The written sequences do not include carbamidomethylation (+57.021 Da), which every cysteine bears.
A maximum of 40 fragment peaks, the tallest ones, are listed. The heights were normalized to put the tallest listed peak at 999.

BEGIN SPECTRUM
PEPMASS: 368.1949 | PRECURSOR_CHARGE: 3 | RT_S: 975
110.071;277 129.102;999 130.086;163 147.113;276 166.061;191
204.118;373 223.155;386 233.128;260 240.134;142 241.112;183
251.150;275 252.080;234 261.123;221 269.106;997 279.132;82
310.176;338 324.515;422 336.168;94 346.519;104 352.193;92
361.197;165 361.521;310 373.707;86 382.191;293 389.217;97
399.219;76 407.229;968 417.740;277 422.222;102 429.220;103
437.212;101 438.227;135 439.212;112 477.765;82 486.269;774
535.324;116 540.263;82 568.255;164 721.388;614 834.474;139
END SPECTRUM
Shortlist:
1. MHIGEKPYK (very high, 99%)
Molecular formula: C50H79N13O13S | Measured neutral mass: 1101.563 Da
Fragment ions:
y1-H2O	129.10
b2	269.11
y3	407.23
y8++	486.27
y6	721.39
y8+++	324.52
HI-CO internal	223.16
y3++	204.12
y2	310.18
b3	382.19
imm. H	110.07
y7++	417.74
y1	147.11
HI internal	251.15
PY-CO internal	233.13
PY internal	261.12
a2	241.11
y6++	361.20
b5	568.26
y1-NH3	130.09
y7	834.47
y4	535.32
b4	439.21
HIGE internal	437.21
y3-H2O	389.22
y6-H2O++	352.19
a5	540.26

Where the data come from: Experimental condition: run type: standard. Fragmentation mode: HCD. The peptides are synthetic standards.